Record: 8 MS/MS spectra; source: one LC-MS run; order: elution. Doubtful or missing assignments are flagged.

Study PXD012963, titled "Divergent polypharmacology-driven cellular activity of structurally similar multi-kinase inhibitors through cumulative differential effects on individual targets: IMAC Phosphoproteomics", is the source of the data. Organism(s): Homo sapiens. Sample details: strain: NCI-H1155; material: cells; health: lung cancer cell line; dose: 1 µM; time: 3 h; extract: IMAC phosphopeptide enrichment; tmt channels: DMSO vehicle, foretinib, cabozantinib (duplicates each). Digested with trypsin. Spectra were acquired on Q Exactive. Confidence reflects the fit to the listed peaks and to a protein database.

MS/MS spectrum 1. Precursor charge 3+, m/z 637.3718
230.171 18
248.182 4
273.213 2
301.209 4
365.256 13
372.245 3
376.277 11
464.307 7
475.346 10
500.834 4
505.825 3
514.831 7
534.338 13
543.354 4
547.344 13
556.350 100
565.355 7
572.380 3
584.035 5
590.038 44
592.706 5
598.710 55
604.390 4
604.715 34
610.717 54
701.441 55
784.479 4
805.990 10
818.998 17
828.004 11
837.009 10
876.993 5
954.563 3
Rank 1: (+229.16)-AAK(+229.16)PTTT(+79.97)PEVK(+229.16) - 85% / (+229.16)-AAK(+229.16)PTT(+79.97)TPEVK(+229.16) - 10%
These differ only in where the modification sits.
Taxon: Homo sapiens
Observed mass: 1909.094 Da
Fragment assignments (first sequence): b7-H3PO4^2 556.350, y4 701.441, precursor-H3PO4^3 604.715, whole tag 230.171, b3^2 365.256, y1 376.277, y2 475.346, b5^2 464.307, b6^2 514.831, y3 604.390, y5-H3PO4 784.479, b1 301.209, b6-H2O^2 505.825, b2 372.245, a1 273.213

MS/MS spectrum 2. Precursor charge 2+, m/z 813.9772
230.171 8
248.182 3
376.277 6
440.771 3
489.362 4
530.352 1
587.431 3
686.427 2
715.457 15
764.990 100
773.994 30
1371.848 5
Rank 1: (+229.16)-K(+229.16)TGS(+79.97)PEIK(+229.16) - 85% / (+229.16)-K(+229.16)T(+79.97)GSPEIK(+229.16) - 10%
These differ only in where the modification sits.
Taxon: Homo sapiens
Observed mass: 1625.940 Da
Fragment assignments (first sequence): precursor-H3PO4^2 764.990, y4 715.457, whole tag 230.171, y1 376.277, y2 489.362, b1 587.431

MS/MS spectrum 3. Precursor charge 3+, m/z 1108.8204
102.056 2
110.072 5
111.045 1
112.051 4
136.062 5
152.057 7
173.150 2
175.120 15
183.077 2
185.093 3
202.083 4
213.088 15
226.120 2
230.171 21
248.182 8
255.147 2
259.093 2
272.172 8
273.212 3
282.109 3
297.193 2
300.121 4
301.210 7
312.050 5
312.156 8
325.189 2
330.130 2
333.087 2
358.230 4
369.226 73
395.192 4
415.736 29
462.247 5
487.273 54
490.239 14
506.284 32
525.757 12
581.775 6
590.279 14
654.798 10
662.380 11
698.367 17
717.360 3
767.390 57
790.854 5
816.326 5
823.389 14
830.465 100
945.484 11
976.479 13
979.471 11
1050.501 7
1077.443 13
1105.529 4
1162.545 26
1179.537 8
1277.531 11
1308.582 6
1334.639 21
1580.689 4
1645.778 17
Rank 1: [+229.1629]-AGEPNS[+79.9663]PDAEEANSPDVTAGC[+58.0055]DPAGVHPPR - 90%
Taxon: Homo sapiens
Observed mass: 3323.439 Da
Fragment assignments: y8 830.465, y3 369.226, b6-H3PO4 767.390, b3 487.273, y4 506.284, y8^2 415.736, whole tag 230.171, b5 698.367, internal-PD 213.088, y1 175.120, b8 1077.443, b10 1277.531, y6 662.380, b8-H3PO4 979.471, y9 945.484, internal-PDV 312.156, b10-H3PO4 1179.537, y2 272.172, b1 301.210, b9-H3PO4 1050.501, b11-H3PO4 1308.582, internal-PAGVH 462.247, immonium H 110.072, internal-SPD 300.121, b2 358.230, internal-NS 202.083, b14-H3PO4 1580.689, internal-SPD-H2O 282.109, internal-SP 185.093, a1 273.212, internal-EE 259.093, internal-PAG 226.120, immonium E 102.056, y2-NH3 255.147, internal-PAGV 325.189, internal-AEE 330.130

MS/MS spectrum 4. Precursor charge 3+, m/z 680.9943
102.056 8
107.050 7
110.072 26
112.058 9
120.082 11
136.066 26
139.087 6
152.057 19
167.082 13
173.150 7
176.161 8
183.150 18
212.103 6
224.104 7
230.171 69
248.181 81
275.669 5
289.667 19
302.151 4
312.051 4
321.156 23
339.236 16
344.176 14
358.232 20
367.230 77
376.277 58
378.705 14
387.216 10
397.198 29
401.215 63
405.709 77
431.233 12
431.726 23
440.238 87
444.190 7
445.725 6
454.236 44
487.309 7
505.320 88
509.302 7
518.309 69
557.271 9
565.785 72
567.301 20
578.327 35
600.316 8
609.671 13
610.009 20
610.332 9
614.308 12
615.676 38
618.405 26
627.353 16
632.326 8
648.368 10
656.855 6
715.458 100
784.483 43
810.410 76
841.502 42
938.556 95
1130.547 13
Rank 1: (+229.16)-HPNYS(+79.97)PPGS(+79.97)PIEK(+229.16) - 99%
Taxon: Homo sapiens
Observed mass: 2039.961 Da
Fragment assignments: y4 715.458, y7-H3PO4 938.556, y2 505.320, b1 367.230, b5-H3PO4^2 405.709, b5-H3PO4 810.410, whole tag 230.171, y8-H3PO4^2 518.309, y1 376.277, b6-H3PO4^2 454.236, y5-H3PO4 784.483, y6-H3PO4 841.502, b3 578.327, y3 618.405, immonium H 110.072, y8^2 567.301, y4^2 358.232, b3^2 289.667, a1 339.236, immonium E 102.056, y2-H2O 487.309, internal-PN 212.103

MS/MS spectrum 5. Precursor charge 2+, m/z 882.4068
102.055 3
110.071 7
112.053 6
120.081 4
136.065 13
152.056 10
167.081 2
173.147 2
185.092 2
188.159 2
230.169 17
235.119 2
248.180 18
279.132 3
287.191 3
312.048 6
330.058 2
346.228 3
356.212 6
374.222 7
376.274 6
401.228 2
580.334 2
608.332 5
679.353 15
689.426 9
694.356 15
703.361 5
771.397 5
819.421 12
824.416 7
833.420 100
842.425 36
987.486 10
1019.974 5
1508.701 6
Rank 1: (+229.16)-GSPHYFS(+79.97)PFRPY - 99%
Taxon: Homo sapiens
Observed mass: 1762.799 Da
Fragment assignments: precursor-H3PO4^2 833.420, whole tag 230.169, b10-H3PO4^2 694.356, y5 679.353, b7-H3PO4 987.486, immonium H 110.071, b2 374.222, b2-H2O 356.212, b5 771.397, b4 608.332, immonium F 120.081, a2 346.228, y2 279.132, b1 287.191, a4 580.334, internal-SP 185.092, internal-PFR 401.228, internal-SP-H2O 167.081, internal-PH 235.119

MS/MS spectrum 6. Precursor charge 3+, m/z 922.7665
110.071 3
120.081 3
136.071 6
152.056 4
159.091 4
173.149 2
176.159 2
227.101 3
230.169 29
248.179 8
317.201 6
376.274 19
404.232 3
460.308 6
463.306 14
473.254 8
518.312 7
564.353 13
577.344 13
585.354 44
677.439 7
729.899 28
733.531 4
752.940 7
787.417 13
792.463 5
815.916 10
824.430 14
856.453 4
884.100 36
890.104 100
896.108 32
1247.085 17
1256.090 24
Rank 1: (+229.16)-SSS(+79.97)FSSWDDSSDSYWK(+229.16)K(+229.16) - 50% / (+229.16)-SSSFS(+79.97)SWDDSSDSYWK(+229.16)K(+229.16) - 30% / (+229.16)-SSSFSS(+79.97)WDDSSDSYWK(+229.16)K(+229.16) - 20%
These differ only in where the modification sits.
Taxon: Homo sapiens
Observed mass: 2765.278 Da
Fragment assignments (first sequence): precursor-H3PO4^3 890.104, y5^2 585.354, whole tag 230.169, y8^2 729.899, y1 376.274, y9^2 787.417, b3-H3PO4 473.254, y3^2 460.308, b1 317.201, y2 733.531, immonium W 159.091, b2 404.232, immonium F 120.081

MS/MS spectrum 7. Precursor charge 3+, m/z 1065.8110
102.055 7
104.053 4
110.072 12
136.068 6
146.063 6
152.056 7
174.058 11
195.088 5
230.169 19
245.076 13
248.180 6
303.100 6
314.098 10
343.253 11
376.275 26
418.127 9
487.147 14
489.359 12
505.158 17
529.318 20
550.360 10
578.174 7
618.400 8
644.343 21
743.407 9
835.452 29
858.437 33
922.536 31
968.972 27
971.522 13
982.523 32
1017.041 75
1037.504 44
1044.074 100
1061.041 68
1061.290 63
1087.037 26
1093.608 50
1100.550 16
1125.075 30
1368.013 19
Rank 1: [+42.0106]-MEDSMDMDM[+15.9949]SPLRPQNYLFGC[+58.0055]ELK[+229.1629] - 40% / [+42.0106]-MEDSMDM[+15.9949]DMSPLRPQNYLFGC[+58.0055]ELK[+229.1629] - 35% / [+42.0106]-MEDSM[+15.9949]DMDMSPLRPQNYLFGC[+58.0055]ELK[+229.1629] - 15%
These differ only in where the modification sits.
Taxon: Homo sapiens
Observed mass: 3194.411 Da
Fragment assignments (first sequence): y1 376.275, whole tag 230.169, b4 505.158, b4-H2O 487.147, y2 489.359, b1 174.058, b3 418.127, y3 618.400, immonium E 102.055, a1 146.063, b2 303.100, immonium M 104.053

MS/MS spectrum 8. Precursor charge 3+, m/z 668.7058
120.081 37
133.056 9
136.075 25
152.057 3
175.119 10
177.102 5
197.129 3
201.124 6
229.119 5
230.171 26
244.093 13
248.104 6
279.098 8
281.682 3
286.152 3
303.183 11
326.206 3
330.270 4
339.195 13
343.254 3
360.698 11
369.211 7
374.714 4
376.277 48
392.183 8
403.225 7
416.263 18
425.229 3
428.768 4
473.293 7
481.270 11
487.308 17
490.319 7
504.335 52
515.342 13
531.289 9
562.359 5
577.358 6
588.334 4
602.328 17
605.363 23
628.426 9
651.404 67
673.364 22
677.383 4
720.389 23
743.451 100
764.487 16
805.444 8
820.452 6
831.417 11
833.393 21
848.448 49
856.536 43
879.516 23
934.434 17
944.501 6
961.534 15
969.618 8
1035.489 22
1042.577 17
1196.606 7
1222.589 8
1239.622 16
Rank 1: (+229.16)-VNAYLIHDTADWK(+229.16) - 65%
Observed mass: 2003.096 Da
Fragment assignments: y1 376.277, whole tag 230.171, immonium Y 136.075, y3^2 339.195, y2 562.359, y4^2 374.714, b4 677.383, y2^2 281.682